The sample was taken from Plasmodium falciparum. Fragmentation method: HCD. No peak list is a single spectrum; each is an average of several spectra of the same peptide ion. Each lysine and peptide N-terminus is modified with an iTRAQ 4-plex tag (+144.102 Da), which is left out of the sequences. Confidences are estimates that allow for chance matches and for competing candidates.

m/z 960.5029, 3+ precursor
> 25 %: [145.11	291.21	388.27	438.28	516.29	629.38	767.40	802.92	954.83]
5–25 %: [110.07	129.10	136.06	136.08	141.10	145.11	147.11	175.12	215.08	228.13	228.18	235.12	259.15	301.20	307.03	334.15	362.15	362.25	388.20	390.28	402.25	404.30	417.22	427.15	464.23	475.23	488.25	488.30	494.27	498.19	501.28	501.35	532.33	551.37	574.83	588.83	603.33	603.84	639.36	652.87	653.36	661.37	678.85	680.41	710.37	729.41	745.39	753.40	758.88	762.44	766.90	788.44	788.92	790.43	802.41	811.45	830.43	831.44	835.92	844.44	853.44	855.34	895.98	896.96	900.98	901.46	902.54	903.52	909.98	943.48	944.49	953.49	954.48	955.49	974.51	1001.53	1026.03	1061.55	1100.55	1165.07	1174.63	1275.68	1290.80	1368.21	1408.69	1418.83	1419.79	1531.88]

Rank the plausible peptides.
{"KDEENKENNATLSYMELFK": 0.99}

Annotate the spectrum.
imm. Y = 136.08, cleaved tag = 145.11, y1 = 291.21, int(KE) = 402.25, y2 = 438.28, int(ENK) = 516.29, b2 = 532.33, y3 = 551.37, b6++ = 588.83, b7++ = 653.36, b3 = 661.37, y4 = 680.41, b8++ = 710.37, b9-NH3++ = 758.88, b9++ = 767.40, b4 = 790.43, b10++ = 802.92, y5 = 811.45, b11-H2O++ = 844.44, b11++ = 853.44, b12-H2O++ = 900.98, b12-NH3++ = 901.46, b12++ = 909.98, b13-H2O++ = 944.49, b13++ = 953.49, precursor-NH3+++ = 954.83, y6 = 974.51, b14-H2O++ = 1026.03, y7 = 1061.55, b15++ = 1100.55, b16++ = 1165.07, y8 = 1174.63, y9 = 1275.68

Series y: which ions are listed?
y1, y2, y3, y4, y5, y6, y7, y8 and y9.

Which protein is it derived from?
Nucleoside transporter 1 (NT1, Q8IDM6), residues 219 to 237.

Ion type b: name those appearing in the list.
b2, b3, b4, b6, b7, b8, b9, b10, b11, b12, b13, b15 and b16.

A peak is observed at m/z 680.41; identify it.
m/z 680.41 is due to y4, that is, the last 4 residues (ELFK), charge 1+.